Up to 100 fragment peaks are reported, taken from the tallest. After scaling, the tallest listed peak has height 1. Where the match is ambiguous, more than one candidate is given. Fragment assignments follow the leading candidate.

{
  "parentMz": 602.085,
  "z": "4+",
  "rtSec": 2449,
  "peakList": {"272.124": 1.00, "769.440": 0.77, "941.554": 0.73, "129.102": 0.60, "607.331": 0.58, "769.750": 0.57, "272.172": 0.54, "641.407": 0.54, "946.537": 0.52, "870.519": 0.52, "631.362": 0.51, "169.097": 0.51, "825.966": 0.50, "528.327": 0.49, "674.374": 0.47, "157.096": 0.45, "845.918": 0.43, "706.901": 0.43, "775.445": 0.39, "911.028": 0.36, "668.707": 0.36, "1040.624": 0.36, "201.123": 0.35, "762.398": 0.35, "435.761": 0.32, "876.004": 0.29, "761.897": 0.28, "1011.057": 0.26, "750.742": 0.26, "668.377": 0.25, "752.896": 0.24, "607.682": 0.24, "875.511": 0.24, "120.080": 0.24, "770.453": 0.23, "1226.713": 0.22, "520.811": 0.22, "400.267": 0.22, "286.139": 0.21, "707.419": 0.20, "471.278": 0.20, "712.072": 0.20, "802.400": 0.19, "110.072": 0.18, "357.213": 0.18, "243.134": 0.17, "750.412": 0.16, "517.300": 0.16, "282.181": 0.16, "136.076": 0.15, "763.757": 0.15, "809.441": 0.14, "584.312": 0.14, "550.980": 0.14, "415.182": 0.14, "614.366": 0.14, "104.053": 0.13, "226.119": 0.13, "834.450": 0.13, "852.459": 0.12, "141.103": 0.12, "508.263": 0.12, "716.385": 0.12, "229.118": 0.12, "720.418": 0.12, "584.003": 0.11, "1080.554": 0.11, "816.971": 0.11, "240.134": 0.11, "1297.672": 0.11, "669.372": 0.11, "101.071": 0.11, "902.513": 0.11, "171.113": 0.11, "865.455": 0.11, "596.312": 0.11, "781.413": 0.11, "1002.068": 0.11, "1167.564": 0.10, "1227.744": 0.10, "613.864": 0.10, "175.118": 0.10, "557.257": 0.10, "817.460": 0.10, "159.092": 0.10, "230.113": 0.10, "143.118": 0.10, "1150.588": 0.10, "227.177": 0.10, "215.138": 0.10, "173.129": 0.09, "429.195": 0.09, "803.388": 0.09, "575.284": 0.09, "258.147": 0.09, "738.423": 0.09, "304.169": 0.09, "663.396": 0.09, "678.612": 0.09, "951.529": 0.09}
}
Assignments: 175.118 -> y(1), 272.172 -> y(2), 400.267 -> y(3), 528.327 -> y(4), 641.407 -> y(5), 870.519 -> y(7), 435.761 -> y(7)^2+, 941.554 -> y(8), 471.278 -> y(8)^2+, 1040.624 -> y(9), 520.811 -> y(9)^2+, 1226.713 -> y(11), 613.864 -> y(11)^2+, 663.396 -> y(12)^2+, 775.445 -> y(14)^2+, 517.300 -> y(14)^3+, 825.966 -> y(15)^2+, 550.980 -> y(15)^3+, 875.511 -> y(16)^2+, 584.003 -> y(16)^3+, 911.028 -> y(17)^2+, 607.682 -> y(17)^3+, 946.537 -> y(18)^2+, 631.362 -> y(18)^3+, 1011.057 -> y(19)^2+, 674.374 -> y(19)^3+, 712.072 -> y(20)^3+, 750.412 -> y(21)^3+, 157.096 -> b(2), 272.124 -> b(3), 816.971 -> y(15)-H2O^2+, 817.460 -> y(15)-NH3^2+, 902.513 -> y(17)-NH3^2+, 1002.068 -> y(19)-H2O^2+, 129.102 -> a(2), 143.118 -> int. AV-CO, 171.113 -> int. AV, 173.129 -> int. VT-CO, 201.123 -> int. VT, 215.138 -> int. LE-CO, 229.118 -> int. DL, 230.113 -> int. TQ, 243.134 -> int. LE, 286.139 -> int. GDL, 357.213 -> int. SVVA, 415.182 -> int. GDLE, 429.195 -> int. DLEA, 101.071 -> imm(Q), 110.072 -> imm(H), 614.366 -> y(11)^2+ M+1, 750.742 -> y(21)^3+ M+1
Shortlist:
* VGDLEAAVTHSVSVVATQLQKPR | high, 99%
Molecular formula: C104H177N31O34
Cleavages seen: 18 of 22
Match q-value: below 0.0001
Source protein: MotA/TolQ/ExbB proton channel (Amuc_1238, B2URH8)
Position in protein: 213-235
Organism: Akkermansia muciniphila
Neutral mass: 2404.311 Da

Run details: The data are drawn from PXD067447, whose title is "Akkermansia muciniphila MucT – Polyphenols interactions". The biological material was derived from Akkermansia muciniphila ATCC BAA-835. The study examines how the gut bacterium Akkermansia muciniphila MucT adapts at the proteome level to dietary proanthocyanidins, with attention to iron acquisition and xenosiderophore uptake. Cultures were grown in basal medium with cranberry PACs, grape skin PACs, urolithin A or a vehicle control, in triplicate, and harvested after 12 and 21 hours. The sample: strain: MucT (ATCC BAA-835); material: cells; medium: basal medium; treatment: vehicle control; time: 21 h. Protein cleavage by trypsin. Fragmentation: HCD; instrument: Orbitrap Exploris 480.